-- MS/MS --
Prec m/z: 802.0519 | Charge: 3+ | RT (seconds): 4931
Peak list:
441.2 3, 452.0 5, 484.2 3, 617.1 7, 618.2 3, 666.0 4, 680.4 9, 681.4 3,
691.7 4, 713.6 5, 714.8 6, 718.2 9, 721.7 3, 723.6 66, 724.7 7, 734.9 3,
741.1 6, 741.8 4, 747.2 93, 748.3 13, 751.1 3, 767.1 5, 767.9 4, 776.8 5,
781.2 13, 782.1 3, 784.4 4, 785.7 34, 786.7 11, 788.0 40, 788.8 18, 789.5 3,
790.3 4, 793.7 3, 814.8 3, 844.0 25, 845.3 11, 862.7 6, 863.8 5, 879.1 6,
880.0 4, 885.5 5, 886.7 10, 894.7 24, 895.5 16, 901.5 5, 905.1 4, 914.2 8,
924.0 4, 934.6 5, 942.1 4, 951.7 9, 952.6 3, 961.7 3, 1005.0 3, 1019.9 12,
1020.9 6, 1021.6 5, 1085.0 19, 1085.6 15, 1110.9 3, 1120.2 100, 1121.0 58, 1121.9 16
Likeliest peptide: (+57.02)-ARGEELDEDLFLQLTGGHEAF
Est. probability: 0.70
Neutral mass: 2403.134 Da
Marked peaks: 617.1 = y6 | 718.2 = y7 | 844.0 = b14++ | 894.7 = b15++ | 951.7 = b17++ | 1019.9 = b18++ | 680.4 = b18+++ | 1085.0 = b19++ | 1120.2 = b20++ | 747.2 = b20+++ | 723.6 = b12++ or b19+++ | 618.2 = y6 iso1

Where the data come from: The digesting enzyme was trypsin. How were the ions fragmented? By CID. MS2 resolution: low (0.5 m/z tolerance).